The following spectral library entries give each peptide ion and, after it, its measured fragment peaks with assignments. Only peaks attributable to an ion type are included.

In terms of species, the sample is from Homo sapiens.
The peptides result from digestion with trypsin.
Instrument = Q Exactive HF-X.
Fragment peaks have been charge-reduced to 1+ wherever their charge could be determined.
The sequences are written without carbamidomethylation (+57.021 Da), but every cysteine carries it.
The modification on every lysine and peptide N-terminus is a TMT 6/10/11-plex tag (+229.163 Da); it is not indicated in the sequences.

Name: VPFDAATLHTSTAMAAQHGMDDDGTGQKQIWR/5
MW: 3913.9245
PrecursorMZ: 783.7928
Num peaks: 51
101.071 6 imm. Q
104.053 4 imm. M
110.071 72 imm. H
175.119 13 y1
195.088 6 int(HG)
230.170 20 tag ion
239.114 8 int(HT)
301.244 11 a1
329.238 28 b1
688.387 35 b4
759.424 25 b5
780.390 4 p-NH3⁵⁺
780.591 8 p-NH3⁵⁺ iso1
830.461 16 b6
889.939 10 y13²⁺
913.498 21 b7-H2O
931.509 25 b7
1026.582 9 b8-H2O
1044.593 16 b8
1181.652 11 b9
1282.701 14 b10
1302.748 58 y9
1351.721 4 b11-H2O
1369.733 4 b11
1417.775 20 y10
1452.768 18 b12-H2O
1470.780 5 b12
1523.806 24 b13-H2O
1532.802 21 y11
1541.818 17 b13
1647.829 16 y12
1672.857 17 b14
1725.881 5 b15-H2O
1743.897 19 b15
1814.932 11 b16
1817.871 6 y14-H2O
1835.890 100 y14
1942.988 5 b17
1954.934 7 y15-H2O
1972.950 82 y15
2082.990 10 y16-H2O
2101.010 5 y16
2172.046 16 y17
2243.083 16 y18
2374.121 10 y19
2445.158 9 y20
2546.204 8 y21
2633.239 20 y22
2734.286 23 y23
2853.334 25 y24-H2O
2871.347 22 y24
Confidence: 99%

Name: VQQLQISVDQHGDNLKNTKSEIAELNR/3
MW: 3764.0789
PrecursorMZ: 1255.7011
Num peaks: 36
175.119 3 y1
230.170 9 tag ion
301.244 5 a1
329.239 6 b1
402.246 3 y3
457.297 5 b2
557.362 2 a3
585.356 6 b3
602.325 2 y5
670.446 1 a4
698.441 5 b4
715.410 2 y6
826.499 8 b5
931.488 2 y8
939.582 5 b6
1026.616 1 b7
1240.709 11 b9
1368.769 1 b10
1503.833 3 y11
1505.832 1 b11
1677.880 3 b13
1861.092 1 y12
1974.173 1 y13
2071.190 4 y14-NH3
2088.218 16 y14
2203.247 1 y15
2260.265 5 y16
2507.361 8 y18-H2O
2525.381 9 y18
2826.513 5 y21
2939.587 3 y22
3067.657 2 y23
3180.734 1 y24
3290.769 1 y25-H2O
3418.828 4 y26-H2O
3765.084 100 p
Confidence: 99%

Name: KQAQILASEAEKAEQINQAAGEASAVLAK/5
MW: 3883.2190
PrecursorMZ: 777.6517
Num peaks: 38
101.071 1 imm. Q
102.055 1 imm. E
187.071 2 int(GE)
230.170 3 tag ion
243.109 2 int(NQ)
258.108 2 int(EQ)
329.145 1 int(AEQ)
376.275 12 y1
447.313 16 y2
560.397 13 y3
659.465 7 y4
730.503 2 y5
817.536 2 y6
914.582 1 b4
1027.665 3 b5
1140.750 5 b6
1211.787 5 b7
1298.819 2 b8
1409.852 2 b9-H2O
1427.861 3 b9
1498.899 3 b10
1554.864 100 y14-NH3
1627.943 2 b11
1985.201 12 b12
2056.231 8 b13
2185.280 15 b14
2285.347 1 a15
2295.328 1 b15-H2O
2313.339 31 b15
2408.404 2 b16-H2O
2426.422 17 b16
2540.464 13 b17
2651.502 2 b18-NH3
2668.523 21 b18
2722.537 6 b19-NH3
2739.559 12 b19
2793.579 1 b20-NH3
2810.596 1 b20
Confidence: 99%